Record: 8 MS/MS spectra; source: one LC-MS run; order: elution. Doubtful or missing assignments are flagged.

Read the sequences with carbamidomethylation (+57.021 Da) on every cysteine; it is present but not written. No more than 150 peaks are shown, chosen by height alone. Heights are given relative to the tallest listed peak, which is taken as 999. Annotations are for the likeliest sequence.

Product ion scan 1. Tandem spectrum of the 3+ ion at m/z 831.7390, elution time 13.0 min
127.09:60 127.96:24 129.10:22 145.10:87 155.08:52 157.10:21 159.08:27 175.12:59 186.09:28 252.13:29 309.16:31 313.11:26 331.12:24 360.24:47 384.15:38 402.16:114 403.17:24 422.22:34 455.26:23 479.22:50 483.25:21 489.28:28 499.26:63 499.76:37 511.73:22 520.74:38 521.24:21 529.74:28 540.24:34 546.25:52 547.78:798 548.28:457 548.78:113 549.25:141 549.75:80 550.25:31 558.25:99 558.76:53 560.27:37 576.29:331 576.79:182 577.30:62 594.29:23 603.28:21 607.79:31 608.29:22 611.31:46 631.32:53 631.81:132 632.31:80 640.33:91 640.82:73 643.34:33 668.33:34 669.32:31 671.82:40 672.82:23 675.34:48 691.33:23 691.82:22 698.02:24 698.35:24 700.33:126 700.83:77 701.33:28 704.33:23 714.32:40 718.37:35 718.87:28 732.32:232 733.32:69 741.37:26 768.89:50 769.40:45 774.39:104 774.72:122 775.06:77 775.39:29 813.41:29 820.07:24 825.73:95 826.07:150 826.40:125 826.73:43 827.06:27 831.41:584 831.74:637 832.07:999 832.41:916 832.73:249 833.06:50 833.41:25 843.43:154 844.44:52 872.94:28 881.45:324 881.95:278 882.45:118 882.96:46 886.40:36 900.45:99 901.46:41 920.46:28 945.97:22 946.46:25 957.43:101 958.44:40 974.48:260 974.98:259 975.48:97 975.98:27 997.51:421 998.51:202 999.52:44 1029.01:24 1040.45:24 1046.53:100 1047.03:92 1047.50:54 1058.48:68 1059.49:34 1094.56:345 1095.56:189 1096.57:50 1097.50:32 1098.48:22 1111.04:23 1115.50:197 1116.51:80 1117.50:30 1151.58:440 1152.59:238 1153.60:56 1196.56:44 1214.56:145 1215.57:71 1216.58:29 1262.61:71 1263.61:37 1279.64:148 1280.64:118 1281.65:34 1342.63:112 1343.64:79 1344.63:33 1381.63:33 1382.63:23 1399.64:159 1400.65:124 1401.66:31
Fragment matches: nothing assigned
Call: unknown

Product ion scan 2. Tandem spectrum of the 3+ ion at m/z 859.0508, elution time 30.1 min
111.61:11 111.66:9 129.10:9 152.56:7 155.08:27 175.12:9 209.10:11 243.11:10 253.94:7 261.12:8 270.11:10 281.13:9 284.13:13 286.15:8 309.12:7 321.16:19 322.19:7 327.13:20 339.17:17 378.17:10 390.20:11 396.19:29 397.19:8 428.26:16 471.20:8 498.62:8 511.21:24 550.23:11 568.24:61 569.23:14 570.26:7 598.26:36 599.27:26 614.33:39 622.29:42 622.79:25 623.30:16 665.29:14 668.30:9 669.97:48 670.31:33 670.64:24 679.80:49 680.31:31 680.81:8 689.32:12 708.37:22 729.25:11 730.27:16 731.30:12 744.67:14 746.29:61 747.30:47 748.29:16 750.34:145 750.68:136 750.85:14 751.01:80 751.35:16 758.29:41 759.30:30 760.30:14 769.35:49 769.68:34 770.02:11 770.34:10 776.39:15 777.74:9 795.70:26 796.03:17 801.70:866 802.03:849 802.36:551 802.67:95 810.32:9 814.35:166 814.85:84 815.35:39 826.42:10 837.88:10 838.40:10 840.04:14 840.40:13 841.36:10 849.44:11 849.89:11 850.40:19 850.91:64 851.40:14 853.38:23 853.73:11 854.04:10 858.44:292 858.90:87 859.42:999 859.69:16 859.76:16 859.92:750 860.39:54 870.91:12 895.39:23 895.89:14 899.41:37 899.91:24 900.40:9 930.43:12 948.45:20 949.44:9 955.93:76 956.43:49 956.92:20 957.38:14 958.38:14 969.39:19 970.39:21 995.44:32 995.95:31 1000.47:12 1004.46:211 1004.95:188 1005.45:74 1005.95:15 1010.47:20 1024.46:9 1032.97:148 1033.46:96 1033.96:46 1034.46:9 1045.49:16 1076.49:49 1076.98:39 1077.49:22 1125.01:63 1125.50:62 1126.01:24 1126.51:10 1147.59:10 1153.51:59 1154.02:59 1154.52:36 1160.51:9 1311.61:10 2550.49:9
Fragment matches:
- 175.12: y1
- 428.26: y4
- 614.33: y6
- 622.29: y12^2
- 679.80: y13^2
- 814.35: y16^2
- 870.91: y17^2
- 899.41: y18^2
- 955.93: y19^2
- 1004.46: y20^2
- 1032.97: y21^2
- 1076.49: y22^2
- 1125.01: y23^2
- 1153.51: y24^2
- 769.35: y24^3
- 801.70: y25^3
- 840.04: y26^3
- 270.11: b3
- 327.13: b4
- 511.21: b6
- 568.24: b7
- 665.29: b8
- 948.45: b11
- 1045.49: b12
- 837.88: b18^2
- 995.44: y20-H2O^2
- 1024.46: y21-NH3^2
- 309.12: b4-H2O
- 550.23: b7-H2O
- 930.43: b11-H2O
- 853.38: parent-NH3^3
- 339.17: internal PGPS
- 396.19: internal PGPSG
- 397.19: internal PGPSG M+1
- 622.79: y12^2 M+1
- 680.31: y13^2 M+1
- 680.81: y13^2 M+2
- 802.03: y25^3 M+1
- 802.36: y25^3 M+2
- 814.85: y16^2 M+1
- 815.35: y16^2 M+2
- 853.73: parent-NH3^3 M+1
- 899.91: y18^2 M+1
- 900.40: y18^2 M+2
- 949.44: b11 M+1
- 956.43: y19^2 M+1
- 995.95: y20-H2O^2 M+1
- 1004.95: y20^2 M+1
- 1005.45: y20^2 M+2
- 1005.95: y20^2 M+3
- 1033.46: y21^2 M+1
- 1033.96: y21^2 M+2
- 1034.46: y21^2 M+3
- 1125.50: y23^2 M+1
- 1126.01: y23^2 M+2
- 1126.51: y23^2 M+3
- 1154.02: y24^2 M+1
- 1154.52: y24^2 M+2
Call: GDPGPSGPP(ox)GIPGDDGERGDDGEVGPR
Estimated confidence: very likely, 90%
Could also be: none close

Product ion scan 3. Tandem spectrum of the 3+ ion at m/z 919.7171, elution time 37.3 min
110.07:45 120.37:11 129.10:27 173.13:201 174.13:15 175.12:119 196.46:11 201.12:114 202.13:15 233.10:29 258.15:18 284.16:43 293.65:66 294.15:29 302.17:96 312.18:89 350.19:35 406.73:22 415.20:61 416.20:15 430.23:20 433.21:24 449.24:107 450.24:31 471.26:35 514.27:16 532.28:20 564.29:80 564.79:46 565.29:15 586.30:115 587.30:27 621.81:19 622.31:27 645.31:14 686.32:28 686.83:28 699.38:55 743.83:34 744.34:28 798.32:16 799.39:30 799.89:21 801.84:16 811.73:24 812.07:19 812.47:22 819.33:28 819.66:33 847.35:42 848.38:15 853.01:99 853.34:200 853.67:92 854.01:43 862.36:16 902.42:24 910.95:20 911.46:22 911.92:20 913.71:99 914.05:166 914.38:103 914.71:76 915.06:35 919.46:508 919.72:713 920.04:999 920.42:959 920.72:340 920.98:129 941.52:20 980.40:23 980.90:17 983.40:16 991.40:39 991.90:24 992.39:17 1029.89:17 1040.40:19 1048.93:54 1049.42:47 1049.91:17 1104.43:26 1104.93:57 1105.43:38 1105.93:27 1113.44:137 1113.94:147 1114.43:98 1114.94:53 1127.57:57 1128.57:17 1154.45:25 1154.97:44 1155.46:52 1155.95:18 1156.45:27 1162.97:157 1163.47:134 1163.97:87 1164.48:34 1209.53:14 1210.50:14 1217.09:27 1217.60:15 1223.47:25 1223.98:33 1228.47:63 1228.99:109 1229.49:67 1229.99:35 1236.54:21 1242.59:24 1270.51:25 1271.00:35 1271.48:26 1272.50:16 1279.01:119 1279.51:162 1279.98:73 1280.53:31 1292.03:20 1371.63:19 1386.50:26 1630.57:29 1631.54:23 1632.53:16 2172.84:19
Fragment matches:
- 175.12: y1
- 312.18: y2
- 449.24: y3
- 586.30: y4
- 293.65: y4^2
- 699.38: y5
- 350.19: y5^2
- 812.47: y6
- 406.73: y6^2
- 941.52: y7
- 471.26: y7^2
- 1127.57: y9
- 564.29: y9^2
- 1242.59: y10
- 621.81: y10^2
- 1371.63: y11
- 686.32: y11^2
- 743.83: y12^2
- 980.40: y16^2
- 1048.93: y17^2
- 1113.44: y18^2
- 1162.97: y19^2
- 1228.47: y20^2
- 819.33: y20^3
- 1279.01: y21^2
- 853.01: y21^3
- 201.12: b2
- 302.17: b3
- 433.21: b4
- 532.28: b5
- 798.32: b7
- 1156.45: b10
- 1271.48: b11
- 1386.50: b12
- 1630.57: b14
- 1154.97: b20^2
- 1223.47: b21^2
- 1292.03: b22^2
- 1040.40: y17-NH3^2
- 1104.43: y18-H2O^2
- 1104.93: y18-NH3^2
- 1154.45: y19-NH3^2
- 1270.51: y21-NH3^2
- 284.16: b3-H2O
- 415.20: b4-H2O
- 514.27: b5-H2O
- 173.13: a2
- 913.71: parent-H2O^3
- 919.72: parent^3
- 233.10: internal TM
- 110.07: H immonium
- 174.13: a2 M+1
- 202.13: b2 M+1
- 294.15: y4^2 M+1
- 416.20: b4-H2O M+1
- 450.24: y3 M+1
- 564.79: y9^2 M+1
- 565.29: y9^2 M+2
- 587.30: y4 M+1
- 622.31: y10^2 M+1
- 686.83: y11^2 M+1
- 744.34: y12^2 M+1
- 819.66: y20^3 M+1
- 914.05: parent-H2O^3 M+1
- 914.38: parent-H2O^3 M+2
- 914.71: parent-H2O^3 M+3
- 980.90: y16^2 M+1
- 1105.43: y18-NH3^2 M+1
- 1105.93: y18-NH3^2 M+2
- 1113.94: y18^2 M+1
- 1114.43: y18^2 M+2
- 1114.94: y18^2 M+3
- 1128.57: y9 M+1
- 1163.47: y19^2 M+1
- 1163.97: y19^2 M+2
- 1164.48: y19^2 M+3
- 1223.98: b21^2 M+1
- 1279.51: y21^2 M+1
Call: SLTMVEDNEDDDEDGEELLHHHR + a sodium ion in place of a proton (+21.982 Da) (site open)
Estimated confidence: very likely, 90%
Could also be: none close

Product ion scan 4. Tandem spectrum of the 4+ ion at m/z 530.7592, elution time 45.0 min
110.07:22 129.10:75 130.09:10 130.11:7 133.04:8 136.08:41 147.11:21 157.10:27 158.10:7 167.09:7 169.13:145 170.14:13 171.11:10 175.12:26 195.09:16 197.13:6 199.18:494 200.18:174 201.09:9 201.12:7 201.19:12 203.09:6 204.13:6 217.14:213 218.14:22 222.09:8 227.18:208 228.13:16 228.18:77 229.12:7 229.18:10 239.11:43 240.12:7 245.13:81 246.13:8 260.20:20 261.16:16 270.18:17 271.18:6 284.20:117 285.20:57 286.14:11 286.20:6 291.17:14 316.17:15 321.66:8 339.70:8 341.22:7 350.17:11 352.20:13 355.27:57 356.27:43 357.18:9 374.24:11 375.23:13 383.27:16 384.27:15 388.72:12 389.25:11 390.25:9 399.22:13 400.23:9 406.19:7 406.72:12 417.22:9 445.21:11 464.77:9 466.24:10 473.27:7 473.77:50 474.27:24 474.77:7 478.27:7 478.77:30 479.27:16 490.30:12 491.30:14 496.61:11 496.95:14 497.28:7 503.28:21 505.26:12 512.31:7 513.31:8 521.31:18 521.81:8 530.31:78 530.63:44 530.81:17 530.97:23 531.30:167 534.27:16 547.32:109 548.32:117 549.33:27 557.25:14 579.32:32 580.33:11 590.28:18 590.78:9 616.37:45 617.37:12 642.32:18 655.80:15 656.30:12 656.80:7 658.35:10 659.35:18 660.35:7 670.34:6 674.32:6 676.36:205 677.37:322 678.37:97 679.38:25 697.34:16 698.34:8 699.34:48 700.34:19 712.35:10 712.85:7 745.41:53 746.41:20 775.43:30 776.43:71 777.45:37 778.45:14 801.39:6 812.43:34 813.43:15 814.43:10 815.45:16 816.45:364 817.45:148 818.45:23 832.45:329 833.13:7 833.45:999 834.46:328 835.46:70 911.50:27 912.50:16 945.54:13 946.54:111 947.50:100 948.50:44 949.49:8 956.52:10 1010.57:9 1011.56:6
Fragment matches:
- 147.11: y1
- 204.13: y2
- 261.16: y3
- 374.24: y4
- 534.27: y5
- 697.34: y6
- 557.25: y10^2
- 674.32: y18^3
- 229.12: b4^2
- 286.14: b5^2
- 670.34: b6
- 590.28: b11^2
- 655.80: b12^2
- 712.35: b13^2
- 129.10: y1-H2O
- 130.09: y1-NH3
- 245.13: b2-H2O
- 110.07: H immonium
- 133.04: C(cam) immonium
- 136.08: Y immonium
- 130.11: y1-H2O M+1
- 246.13: b2-H2O M+1
- 590.78: b11^2 M+1
- 656.30: b12^2 M+1
- 656.80: b12^2 M+2
- 698.34: y6 M+1
- 712.85: b13^2 M+1
Call: VYGHNVISHN(deam)GMIYCLGGK
Estimated confidence: likely, 70%
Could also be: VYGHN(deam)VISHNGMIYCLGGK [long shot, 10%]
Localization is not certain.

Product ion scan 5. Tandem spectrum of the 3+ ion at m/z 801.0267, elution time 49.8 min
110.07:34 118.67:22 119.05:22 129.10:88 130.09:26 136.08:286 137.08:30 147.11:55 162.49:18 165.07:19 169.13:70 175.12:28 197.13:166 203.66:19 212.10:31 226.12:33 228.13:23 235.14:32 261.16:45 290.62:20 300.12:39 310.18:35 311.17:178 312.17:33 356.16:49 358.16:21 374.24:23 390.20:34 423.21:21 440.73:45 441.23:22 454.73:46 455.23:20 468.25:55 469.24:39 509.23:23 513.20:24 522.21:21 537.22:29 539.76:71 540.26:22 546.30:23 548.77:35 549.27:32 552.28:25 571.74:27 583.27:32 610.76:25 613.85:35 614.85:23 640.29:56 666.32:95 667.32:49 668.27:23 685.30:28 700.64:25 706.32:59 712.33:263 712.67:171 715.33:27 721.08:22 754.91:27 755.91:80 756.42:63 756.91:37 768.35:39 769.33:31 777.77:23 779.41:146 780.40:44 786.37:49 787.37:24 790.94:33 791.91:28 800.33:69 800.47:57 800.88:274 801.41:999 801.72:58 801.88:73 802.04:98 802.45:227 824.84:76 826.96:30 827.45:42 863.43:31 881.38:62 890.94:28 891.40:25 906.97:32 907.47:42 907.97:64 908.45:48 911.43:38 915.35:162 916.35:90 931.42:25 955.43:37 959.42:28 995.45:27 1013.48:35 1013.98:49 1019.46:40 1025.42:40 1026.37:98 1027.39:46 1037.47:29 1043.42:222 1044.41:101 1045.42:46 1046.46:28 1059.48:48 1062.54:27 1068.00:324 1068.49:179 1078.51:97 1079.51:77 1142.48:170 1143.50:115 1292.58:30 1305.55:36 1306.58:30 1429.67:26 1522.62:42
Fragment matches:
- 147.11: y1
- 310.18: y2
- 468.25: y4
- 583.27: y5
- 640.29: y6
- 915.35: y8
- 1043.42: y9
- 522.21: y9^2
- 1142.48: y10
- 571.74: y10^2
- 1305.55: y11
- 197.13: b2
- 311.17: b3
- 552.28: b6
- 666.32: b7
- 779.41: b8
- 129.10: y1-H2O
- 130.09: y1-NH3
- 1025.42: y9-H2O
- 1026.37: y9-NH3
- 513.20: y9-H2O^2
- 863.43: b9-NH3
- 1078.51: b11-H2O
- 169.13: a2
- 356.16: internal NPSG
- 469.24: internal PSGNL
- 136.08: Y immonium
- 137.08: Y immonium M+1
- 312.17: b3 M+1
- 916.35: y8 M+1
- 1044.41: y9 M+1
- 1045.42: y9 M+2
- 1079.51: b11-H2O M+1
Call: (+26)-VANPSGNLTDTYVQDCGDGTYK
Estimated confidence: very likely, 85%
Could also be: none close

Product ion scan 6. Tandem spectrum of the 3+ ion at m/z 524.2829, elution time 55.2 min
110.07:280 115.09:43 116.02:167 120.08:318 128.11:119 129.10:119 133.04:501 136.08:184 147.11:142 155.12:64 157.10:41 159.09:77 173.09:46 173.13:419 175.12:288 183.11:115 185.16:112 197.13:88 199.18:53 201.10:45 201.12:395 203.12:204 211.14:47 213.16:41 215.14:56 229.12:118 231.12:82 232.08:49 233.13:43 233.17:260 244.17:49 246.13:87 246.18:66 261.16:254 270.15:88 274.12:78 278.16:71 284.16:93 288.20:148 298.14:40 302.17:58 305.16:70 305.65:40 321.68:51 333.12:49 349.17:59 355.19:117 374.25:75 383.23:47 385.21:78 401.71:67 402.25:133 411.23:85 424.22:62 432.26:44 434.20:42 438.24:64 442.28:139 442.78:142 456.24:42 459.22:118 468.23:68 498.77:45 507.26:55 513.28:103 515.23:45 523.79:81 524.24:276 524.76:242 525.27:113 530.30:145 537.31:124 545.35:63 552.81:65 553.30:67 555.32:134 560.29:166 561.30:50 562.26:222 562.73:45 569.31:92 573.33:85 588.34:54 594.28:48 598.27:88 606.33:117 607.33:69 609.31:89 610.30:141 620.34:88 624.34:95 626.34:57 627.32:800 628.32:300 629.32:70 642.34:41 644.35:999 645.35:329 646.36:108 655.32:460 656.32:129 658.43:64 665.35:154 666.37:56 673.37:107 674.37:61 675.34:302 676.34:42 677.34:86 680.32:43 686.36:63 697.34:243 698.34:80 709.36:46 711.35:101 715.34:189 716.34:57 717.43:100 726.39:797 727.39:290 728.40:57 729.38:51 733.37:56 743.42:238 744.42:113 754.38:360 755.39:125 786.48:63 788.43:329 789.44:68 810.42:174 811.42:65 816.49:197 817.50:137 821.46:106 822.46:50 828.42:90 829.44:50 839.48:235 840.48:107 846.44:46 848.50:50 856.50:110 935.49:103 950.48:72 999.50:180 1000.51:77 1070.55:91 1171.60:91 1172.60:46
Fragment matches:
- 175.12: y1
- 288.20: y2
- 402.25: y3
- 530.30: y4
- 644.35: y5
- 743.42: y6
- 856.50: y7
- 642.34: y11^2
- 201.12: b2
- 555.32: b6
- 715.34: b7
- 828.42: b8
- 513.28: y4-NH3
- 627.32: y5-NH3
- 726.39: y6-NH3
- 839.48: y7-NH3
- 999.50: y8-NH3
- 1070.55: y9-NH3
- 183.11: b2-H2O
- 270.15: b3-H2O
- 383.23: b4-H2O
- 537.31: b6-H2O
- 697.34: b7-H2O
- 810.42: b8-H2O
- 173.13: a2
- 185.16: internal LV-CO
- 197.13: internal LT(-h2o)
- 213.16: internal LV
- 232.08: internal AC
- 246.13: internal CL-CO
- 274.12: internal CL
- 284.16: internal SLT(-h2o)
- 302.17: internal TSL
- 133.04: C(cam) immonium
- 645.35: y5 M+1
- 646.36: y5 M+2
- 698.34: b7-H2O M+1
- 716.34: b7 M+1
- 727.39: y6-NH3 M+1
- 728.40: y6-NH3 M+2
- 744.42: y6 M+1
- 811.42: b8-H2O M+1
- 829.44: b8 M+1
- 840.48: y7-NH3 M+1
- 1000.51: y8-NH3 M+1
Call: VTSLT(-h2o)ACLVNQNLR
Estimated confidence: toss-up, 55%
Could also be: VTS(-h2o)LTACLVNQNLR [long shot, 25%]
Localization is not certain.

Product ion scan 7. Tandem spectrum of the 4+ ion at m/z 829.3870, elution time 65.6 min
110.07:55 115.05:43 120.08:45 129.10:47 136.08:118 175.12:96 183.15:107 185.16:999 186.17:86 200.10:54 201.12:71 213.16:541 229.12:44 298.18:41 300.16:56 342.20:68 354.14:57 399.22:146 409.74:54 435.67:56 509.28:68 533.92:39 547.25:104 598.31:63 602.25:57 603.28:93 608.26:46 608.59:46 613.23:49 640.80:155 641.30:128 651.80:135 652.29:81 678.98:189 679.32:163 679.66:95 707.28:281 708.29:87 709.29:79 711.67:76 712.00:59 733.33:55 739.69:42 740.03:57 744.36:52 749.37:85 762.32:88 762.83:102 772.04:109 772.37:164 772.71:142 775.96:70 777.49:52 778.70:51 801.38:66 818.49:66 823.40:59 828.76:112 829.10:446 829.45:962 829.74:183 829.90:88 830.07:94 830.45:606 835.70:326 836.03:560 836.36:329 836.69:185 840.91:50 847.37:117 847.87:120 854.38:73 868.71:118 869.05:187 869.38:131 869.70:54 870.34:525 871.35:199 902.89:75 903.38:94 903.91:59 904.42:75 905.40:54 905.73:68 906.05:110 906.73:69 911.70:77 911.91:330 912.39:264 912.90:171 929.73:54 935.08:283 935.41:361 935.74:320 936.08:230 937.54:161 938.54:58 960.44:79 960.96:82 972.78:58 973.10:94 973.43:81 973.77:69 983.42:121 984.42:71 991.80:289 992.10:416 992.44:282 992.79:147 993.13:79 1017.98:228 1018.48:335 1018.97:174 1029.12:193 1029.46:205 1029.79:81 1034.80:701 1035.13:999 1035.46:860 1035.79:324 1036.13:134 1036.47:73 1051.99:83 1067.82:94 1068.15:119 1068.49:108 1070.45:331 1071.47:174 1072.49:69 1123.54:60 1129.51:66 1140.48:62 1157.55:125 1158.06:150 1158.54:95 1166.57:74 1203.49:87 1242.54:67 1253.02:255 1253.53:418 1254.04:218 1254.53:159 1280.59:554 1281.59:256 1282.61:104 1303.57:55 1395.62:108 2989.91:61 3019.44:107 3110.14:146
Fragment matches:
- 175.12: y1
- 547.25: y4
- 707.28: y5
- 354.14: y5^2
- 870.34: y6
- 435.67: y6^2
- 983.42: y7
- 1070.45: y8
- 1280.59: y10
- 640.80: y10^2
- 1395.62: y11
- 823.40: y13^2
- 1140.48: y18^2
- 1253.02: y20^2
- 835.70: y20^3
- 868.71: y21^3
- 935.08: y23^3
- 972.78: y24^3
- 1034.80: y26^3
- 1067.82: y27^3
- 213.16: b2
- 342.20: b3
- 399.22: b4
- 903.91: b16^2
- 960.44: b17^2
- 1017.98: b18^2
- 678.98: b18^3
- 1166.57: b21^2
- 1157.55: b21-H2O^2
- 185.16: a2
- 200.10: internal AQ
- 201.12: internal LS
- 229.12: internal VE
- 298.18: internal PLS
- 300.16: internal EGL
- 110.07: H immonium
- 136.08: Y immonium
- 186.17: a2 M+1
- 641.30: y10^2 M+1
- 679.32: b18^3 M+1
- 679.66: b18^3 M+2
- 836.03: y20^3 M+1
- 836.36: y20^3 M+2
- 836.69: y20^3 M+3
- 869.05: y21^3 M+1
- 869.38: y21^3 M+2
- 871.35: y6 M+1
- 904.42: b16^2 M+1
- 935.41: y23^3 M+1
- 935.74: y23^3 M+2
- 936.08: y23^3 M+3
- 984.42: y7 M+1
- 1018.48: b18^2 M+1
- 1018.97: b18^2 M+2
- 1035.13: y26^3 M+1
- 1035.46: y26^3 M+2
- 1035.79: y26^3 M+3
- 1068.15: y27^3 M+1
- 1068.49: y27^3 M+2
- 1158.06: b21-H2O^2 M+1
- 1253.53: y20^2 M+1
- 1254.04: y20^2 M+2
- 1281.59: y10 M+1
Call: LVEGLAQVPQGHCEEHLDPLSIYCEQDR with a sodium ion in place of a proton (+21.982 Da); the site is not settled
Estimated confidence: very likely, 90%
Could also be: none close

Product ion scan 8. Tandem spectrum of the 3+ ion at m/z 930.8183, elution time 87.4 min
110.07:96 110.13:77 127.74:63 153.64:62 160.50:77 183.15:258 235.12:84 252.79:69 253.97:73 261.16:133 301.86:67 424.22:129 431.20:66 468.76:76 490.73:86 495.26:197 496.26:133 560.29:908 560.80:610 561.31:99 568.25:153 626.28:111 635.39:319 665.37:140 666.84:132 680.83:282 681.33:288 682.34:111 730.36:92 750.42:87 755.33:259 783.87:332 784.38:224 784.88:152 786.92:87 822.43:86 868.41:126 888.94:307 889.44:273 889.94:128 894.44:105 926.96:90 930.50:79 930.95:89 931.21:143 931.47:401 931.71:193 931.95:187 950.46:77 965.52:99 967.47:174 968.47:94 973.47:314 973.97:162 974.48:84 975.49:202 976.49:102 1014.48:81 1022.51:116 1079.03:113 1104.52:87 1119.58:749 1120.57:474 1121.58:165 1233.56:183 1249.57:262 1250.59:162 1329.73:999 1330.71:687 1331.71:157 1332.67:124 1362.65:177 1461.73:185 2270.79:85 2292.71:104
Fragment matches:
- 635.39: y5
- 750.42: y6
- 965.52: y8
- 1119.58: y10
- 560.29: y10^2
- 1329.73: y12
- 665.37: y12^2
- 261.16: b2
- 424.22: b3
- 495.26: b4
- 894.44: b9
- 1249.57: b12
- 1362.65: b13
- 1461.73: b14
- 973.47: b10-H2O
- 496.26: b4 M+1
- 560.80: y10^2 M+1
- 974.48: b10-H2O M+1
Call: LFYAPTSGGPEELVPIPGNTN(deam)YAILR
Estimated confidence: very likely, 90%
Could also be: none close

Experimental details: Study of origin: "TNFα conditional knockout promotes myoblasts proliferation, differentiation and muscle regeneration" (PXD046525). Species of origin: Mus musculus. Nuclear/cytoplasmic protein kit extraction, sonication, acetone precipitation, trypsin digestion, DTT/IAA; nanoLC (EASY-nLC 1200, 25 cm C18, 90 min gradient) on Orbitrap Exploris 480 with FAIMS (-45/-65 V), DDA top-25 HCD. Recorded for this sample: material: primary myoblasts; genotype: floxed control (Tnf flox); time: 2 days differentiation; extract: nuclear protein fraction. Protease for the digest: trypsin. The spectra come from Orbitrap Exploris 480, and fragmentation was by HCD.